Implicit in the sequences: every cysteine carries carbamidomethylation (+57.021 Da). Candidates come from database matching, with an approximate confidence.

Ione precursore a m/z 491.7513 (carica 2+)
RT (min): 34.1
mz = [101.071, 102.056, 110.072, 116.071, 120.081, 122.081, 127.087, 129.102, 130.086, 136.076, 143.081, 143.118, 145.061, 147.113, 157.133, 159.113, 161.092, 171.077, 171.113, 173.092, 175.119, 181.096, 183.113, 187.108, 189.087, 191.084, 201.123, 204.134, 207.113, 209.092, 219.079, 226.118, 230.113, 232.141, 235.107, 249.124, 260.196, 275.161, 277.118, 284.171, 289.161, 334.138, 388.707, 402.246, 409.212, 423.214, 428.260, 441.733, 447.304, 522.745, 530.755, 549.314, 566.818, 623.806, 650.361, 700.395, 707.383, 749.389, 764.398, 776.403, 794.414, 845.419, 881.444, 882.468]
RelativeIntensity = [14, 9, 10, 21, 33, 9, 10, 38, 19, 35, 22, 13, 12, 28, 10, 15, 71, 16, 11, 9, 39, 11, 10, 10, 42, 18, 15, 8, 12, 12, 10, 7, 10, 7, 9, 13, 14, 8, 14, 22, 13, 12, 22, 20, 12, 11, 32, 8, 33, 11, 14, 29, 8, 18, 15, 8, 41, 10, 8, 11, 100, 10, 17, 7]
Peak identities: y_7 794.414 | a_2 161.092 | b_2 189.087 | y_6 707.383 | y_1 175.119 | F immonium 120.081 | y_4 549.314 | y_7-H2O²⁺ 388.707 | y_3 402.246 | y_8 881.444 | b_2-H2O 171.077 | y_5 650.361 | y_2 289.161 | int(TF) 249.124 | int(SG) 145.061 | y_7-H2O 776.403 | y_4²⁺ 275.161
Putative IDs: {"TSSGTFLNR": "99%"}
PTMs: none | Bonds covered: 8 of 8 | Measured neutral mass: 981.488 Da | Stretches of unproven order: none

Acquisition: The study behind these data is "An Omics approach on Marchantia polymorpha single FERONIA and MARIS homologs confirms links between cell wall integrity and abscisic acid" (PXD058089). organism=Marchantia polymorpha. Sample conditions: run type: fraction series; material: thallus with rhizoids; pooled conditions: Tak-1, Tak-2, Mpfer-1, Mpmri-1; extract: strong cation exchange fractionation; fraction: SCX fraction 6. Peptides were produced with trypsin as the protease. These are HCD spectra acquired on Q Exactive Plus.